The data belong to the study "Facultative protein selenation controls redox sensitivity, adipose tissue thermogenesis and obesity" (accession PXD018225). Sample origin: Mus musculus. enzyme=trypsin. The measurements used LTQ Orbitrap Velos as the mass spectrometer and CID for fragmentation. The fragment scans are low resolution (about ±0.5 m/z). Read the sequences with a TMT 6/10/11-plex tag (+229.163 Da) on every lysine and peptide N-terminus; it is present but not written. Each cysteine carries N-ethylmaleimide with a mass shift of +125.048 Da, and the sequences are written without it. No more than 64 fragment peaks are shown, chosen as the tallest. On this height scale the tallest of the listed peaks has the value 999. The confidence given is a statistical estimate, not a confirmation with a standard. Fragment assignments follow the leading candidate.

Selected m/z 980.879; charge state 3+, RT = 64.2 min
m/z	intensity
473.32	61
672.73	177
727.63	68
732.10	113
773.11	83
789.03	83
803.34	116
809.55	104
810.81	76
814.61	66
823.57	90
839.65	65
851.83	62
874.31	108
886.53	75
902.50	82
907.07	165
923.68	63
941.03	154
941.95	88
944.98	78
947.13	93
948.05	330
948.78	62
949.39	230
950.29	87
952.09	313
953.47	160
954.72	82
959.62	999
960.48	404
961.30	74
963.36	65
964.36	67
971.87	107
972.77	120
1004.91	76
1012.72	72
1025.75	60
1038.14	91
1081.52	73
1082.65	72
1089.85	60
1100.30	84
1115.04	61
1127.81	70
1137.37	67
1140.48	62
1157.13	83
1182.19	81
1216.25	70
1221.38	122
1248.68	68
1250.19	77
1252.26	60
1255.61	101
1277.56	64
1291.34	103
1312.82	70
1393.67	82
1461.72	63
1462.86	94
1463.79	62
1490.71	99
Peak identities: 773.11 b10^2, 823.57 b11^2 +T, 874.31 b12^2 +T, 902.50 b13^2 +G, 952.09 b14^2 +V, 1081.52 b17^2 +MGA, 814.61 b11-H2O^2
Suggested sequence: NVLTNTKDTVTTGVMGAANM(ox)AK, 0.70; else NVLTNTKDTVTTGVM(ox)GAANMAK, 0.15
The site of the modification is ambiguous.
From protein: Perilipin-4 (Plin4, O88492) | Position in protein: 158-179 | Measured neutral mass: 2939.615 Da